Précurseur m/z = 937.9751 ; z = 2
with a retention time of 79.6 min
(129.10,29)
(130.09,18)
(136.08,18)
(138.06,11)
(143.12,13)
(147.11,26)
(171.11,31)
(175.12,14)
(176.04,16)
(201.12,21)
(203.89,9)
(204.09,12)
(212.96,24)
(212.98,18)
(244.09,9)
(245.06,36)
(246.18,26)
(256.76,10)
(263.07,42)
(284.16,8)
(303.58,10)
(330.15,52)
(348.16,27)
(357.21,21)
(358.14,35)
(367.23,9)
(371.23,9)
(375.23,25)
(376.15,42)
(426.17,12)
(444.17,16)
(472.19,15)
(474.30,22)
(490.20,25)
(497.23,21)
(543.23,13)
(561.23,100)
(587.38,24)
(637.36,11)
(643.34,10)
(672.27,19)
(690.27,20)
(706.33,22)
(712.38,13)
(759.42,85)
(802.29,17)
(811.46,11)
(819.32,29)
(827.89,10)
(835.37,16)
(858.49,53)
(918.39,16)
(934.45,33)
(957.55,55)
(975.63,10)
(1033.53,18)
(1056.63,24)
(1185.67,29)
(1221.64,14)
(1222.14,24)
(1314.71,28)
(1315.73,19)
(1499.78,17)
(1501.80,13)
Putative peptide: [Formyl]-M[Oxidation]SINAEEVVVGDLVEVK, probability 0.90
Modifications: formylation on the N-terminus and oxidation on M1 | Molecular formula: C80H135N19O30S | Explained intensity: 67% | Backbone bonds with an ion: 15 of 16 | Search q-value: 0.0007 | Source protein: Sodium/potassium-transporting ATPase subunit alpha-1 (ATP1A1, Q08DA1) | Position in protein: 176-192 | Species: Bos taurus | Residues the ladder does not order: G11-D12
Fragment ions:
561.23 → b5
759.42 → y7
957.55 → y9
858.49 → y8
376.15 → b3
263.07 → b2
245.06 → b2-H2O
358.14 → b3-H2O
819.32 → b7
129.10 → y1-H2O
1185.67 → y11
1314.71 → y12
348.16 → a3
246.18 → y2
147.11 → y1
490.20 → b4
375.23 → y3
587.38 → y5
1056.63 → y10
474.30 → y4
357.21 → y3-H2O
497.23 → b5-CH4SO
201.12 → internal SI
690.27 → b6
672.27 → b6-H2O
130.09 → y1-NH3
1499.78 → y14
802.29 → b7-NH3
918.39 → b8
444.17 → internal NAEE
176.04 → b1
472.19 → b4-H2O
543.23 → b5-H2O

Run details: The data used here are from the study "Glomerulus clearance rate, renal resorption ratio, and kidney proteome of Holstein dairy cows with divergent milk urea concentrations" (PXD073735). The sample is from Bos taurus. Recorded for this sample: strain: German Holstein; material: kidney cortex and medulla; medium: total mixed ration, 15% crude protein. Proteins were cut into peptides with trypsin. Instrument of acquisition: Q Exactive HF.